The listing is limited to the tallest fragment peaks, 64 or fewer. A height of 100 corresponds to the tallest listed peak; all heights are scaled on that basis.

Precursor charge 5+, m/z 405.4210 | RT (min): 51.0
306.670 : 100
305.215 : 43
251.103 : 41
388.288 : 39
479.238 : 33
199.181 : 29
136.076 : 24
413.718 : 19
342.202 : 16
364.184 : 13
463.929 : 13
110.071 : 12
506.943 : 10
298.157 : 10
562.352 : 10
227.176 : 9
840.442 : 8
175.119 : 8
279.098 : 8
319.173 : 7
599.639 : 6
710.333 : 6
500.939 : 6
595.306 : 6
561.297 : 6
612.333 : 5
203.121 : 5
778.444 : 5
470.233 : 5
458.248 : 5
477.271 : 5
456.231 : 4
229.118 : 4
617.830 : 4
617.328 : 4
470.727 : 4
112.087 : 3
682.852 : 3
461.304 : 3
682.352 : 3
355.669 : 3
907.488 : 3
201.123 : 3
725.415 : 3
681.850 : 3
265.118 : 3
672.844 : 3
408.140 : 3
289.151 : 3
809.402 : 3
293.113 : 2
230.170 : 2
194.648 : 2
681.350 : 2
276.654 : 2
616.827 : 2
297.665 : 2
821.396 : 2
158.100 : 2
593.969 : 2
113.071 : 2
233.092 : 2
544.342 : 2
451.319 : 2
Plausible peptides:
1) LIDYEK[TMTpro]MVDHRGSR (confidence 99%)
PTMs: a TMTpro tag on K6
Formula: C81[13C]7H144N24[15N]2O26S
Calculated monoisotopic mass: 2022.0641 Da
Error: +2.2 ppm
Matched intensity: 82%
Backbone bonds with an ion: 10 of 13
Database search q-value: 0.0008
Source protein: Alpha-aminoadipic semialdehyde synthase, mitochondrial (Aass, Q99K67)
Protein's organism: Mus musculus
Peak identities:
110.071: H immonium
112.087: R-NH3 immonium
136.076: Y immonium
175.119: y(1)
199.181: a(2)
201.123: int(ID-CO)
227.176: b(2)
229.118: int(ID)
251.103: int(DY-CO)
265.118: int(YE-CO)
279.098: int(DY)
293.113: int(YE)
297.665: y(5)-H2O++
298.157: y(5)-NH3++
305.215: tag ion
306.670: y(5)++
319.173: y(3)
342.202: b(3)
355.669: y(6)-NH3++
364.184: y(6)++
408.140: int(DYE)
413.718: y(7)++
458.248: y(4)-NH3
463.929: y(9)+++
470.233: y(8)-H2O++
470.727: y(8)-NH3++
479.238: y(8)++
506.943: y(10)+++
544.342: int(EK[TMTpro]-H2O)
561.297: y(11)+++
562.352: int(EK[TMTpro])
595.306: y(5)-NH3
599.639: y(12)+++
612.333: y(5)
710.333: y(6)-NH3
725.415: int(YEK[TMTpro])
778.444: int(K[TMTpro]MVD)
809.402: y(7)-NH3
840.442: int(DYEK[TMTpro])

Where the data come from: Species listed for the study: Acyrthosiphon pisum and Mus musculus. Recorded for this sample: material: tissue membrane protein fraction (pooled TMT mix of six tissues); tmt channels: kidney, heart, brain, liver, brown adipose tissue, white adipose tissue (2 replicates each), tissue mixture; extract: SDC-ACE enriched de-palmitoylated peptides; method: TMTpro labelling, high pH RP fractionation, Orbitrap Exploris 480, HCD; fraction: high pH fraction 04. Proteolytic enzyme: trypsin. Tandem mass spectra were obtained by HCD.